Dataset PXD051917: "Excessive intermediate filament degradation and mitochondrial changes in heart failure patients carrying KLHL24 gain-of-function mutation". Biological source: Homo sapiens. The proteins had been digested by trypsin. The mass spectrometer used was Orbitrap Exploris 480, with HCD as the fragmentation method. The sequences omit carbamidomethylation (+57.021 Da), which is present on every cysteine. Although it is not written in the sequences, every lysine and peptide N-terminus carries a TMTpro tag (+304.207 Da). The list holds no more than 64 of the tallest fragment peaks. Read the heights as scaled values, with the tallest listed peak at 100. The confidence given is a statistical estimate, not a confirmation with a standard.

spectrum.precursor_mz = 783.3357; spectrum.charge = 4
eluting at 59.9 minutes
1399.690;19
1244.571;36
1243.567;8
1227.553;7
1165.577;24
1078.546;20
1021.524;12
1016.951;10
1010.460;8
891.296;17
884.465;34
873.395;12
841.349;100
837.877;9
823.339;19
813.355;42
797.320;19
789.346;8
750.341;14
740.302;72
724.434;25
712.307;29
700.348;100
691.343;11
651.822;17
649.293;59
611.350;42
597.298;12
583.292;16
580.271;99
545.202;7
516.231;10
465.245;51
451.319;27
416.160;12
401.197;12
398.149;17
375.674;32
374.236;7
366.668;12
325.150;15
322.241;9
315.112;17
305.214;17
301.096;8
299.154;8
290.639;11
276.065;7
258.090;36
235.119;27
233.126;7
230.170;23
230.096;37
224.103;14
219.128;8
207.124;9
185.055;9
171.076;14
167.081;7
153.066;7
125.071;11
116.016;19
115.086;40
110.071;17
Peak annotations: {"110.071": "immonium H", "207.124": "internal-PH-28", "230.096": "internal-PC-28", "235.119": "internal-PH", "258.090": "internal-PC", "276.065": "internal-DC", "305.214": "tag ion", "315.112": "internal-PCG", "416.160": "internal-TPCG", "451.319": "y1", "465.245": "b1", "516.231": "internal-PHSGH", "545.202": "internal-PCGTE", "580.271": "b2", "583.292": "y7^2", "611.350": "y2", "651.822": "y8^2", "691.343": "y9-18^2", "700.348": "y9^2", "712.307": "a3", "724.434": "y3", "740.302": "b3", "813.355": "a4", "823.339": "b4-18", "837.877": "y11^2", "841.349": "b4", "873.395": "y12^2", "884.465": "y4", "1016.951": "y15^2", "1021.524": "y5", "1078.546": "y6", "1165.577": "y7", "1399.690": "y9"}
Peptide matches:
1) CDCTPCGTEACDPHSGHCLCK (near certain, 99%)
Formula: C111[13C]14H198N34[15N]4O43S6; Explained intensity: 67%; Bonds covered: 16 of 20; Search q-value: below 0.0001; Source protein: Laminin subunit alpha-5 (LAMA5, O15230); Species: Homo sapiens; Observed mass: 3129.314 Da; Order taken from the database: P5-C6, G7-E9, C11-D12